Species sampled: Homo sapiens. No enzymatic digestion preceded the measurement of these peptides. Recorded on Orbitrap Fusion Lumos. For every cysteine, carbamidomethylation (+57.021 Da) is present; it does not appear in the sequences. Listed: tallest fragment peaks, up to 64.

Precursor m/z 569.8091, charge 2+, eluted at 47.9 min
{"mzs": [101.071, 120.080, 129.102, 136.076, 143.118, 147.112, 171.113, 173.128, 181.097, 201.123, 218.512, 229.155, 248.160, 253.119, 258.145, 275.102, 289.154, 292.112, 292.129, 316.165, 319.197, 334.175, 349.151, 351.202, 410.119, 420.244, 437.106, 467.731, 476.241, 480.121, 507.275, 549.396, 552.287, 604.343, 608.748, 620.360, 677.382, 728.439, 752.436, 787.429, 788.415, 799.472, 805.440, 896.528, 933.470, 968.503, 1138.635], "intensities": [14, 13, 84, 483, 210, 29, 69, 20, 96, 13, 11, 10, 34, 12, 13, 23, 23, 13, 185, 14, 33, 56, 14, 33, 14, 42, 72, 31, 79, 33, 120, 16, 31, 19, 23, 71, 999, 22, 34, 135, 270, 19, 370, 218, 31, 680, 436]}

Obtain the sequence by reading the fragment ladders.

Since the precursor at m/z 569.8091 has charge 2+, its neutral mass is 1137.604 Da.

Reading from the C-terminal end, the y series starts at water plus a proton (19.018):
y1 147.112: +128.094 = K
y2 248.160: +101.048 = T
y3 319.197: +71.037 = A
y4 420.244: +101.047 = T
y5 507.275: +87.031 = S
y6 620.360: +113.085 = L/I
y7 677.382: +57.022 = G
y8 805.440: +128.058 = Q
y9 968.503: +163.063 = Y
Remainder from the last y ion to MH+: 170.11 = a gap that fits A + V, or G + L/I (order open)

b ions in order from the N-terminus, measured from a proton (1.007):
b2 171.113: +170.106 = a gap that fits A + V, or G + L/I (order open)
b3 334.175: +163.062 = Y

So far the sequence reads [170.106 Da]YQGLSTATK, with masses in place of the unread parts. L = Leu or Ile.

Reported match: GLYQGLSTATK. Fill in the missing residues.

170.106 Da is GL, whose residues add up to 170.106.
Its calculated mass is 1137.603 Da, and the precursor gives 1137.604.

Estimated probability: 0.99
Peak identities: 147.112 y1 +K, 248.160 y2 +T, 319.197 y3 +A, 420.244 y4 +T, 507.275 y5 +S, 620.360 y6 +L, 677.382 y7 +G, 805.440 y8 +Q, 968.503 y9 +Y, 171.113 b2 +GL, 334.175 b3 +Y, 129.102 y1-18, 787.429 y8-18, 788.415 y8-17, 476.241 y9-17^2, 316.165 b3-18, 143.118 a2, 173.128 internal LS-28, 201.123 internal LS, 258.145 internal GLS, 292.129 internal YQ, 349.151 internal YQG, 101.071 immonium Q, 136.076 immonium Y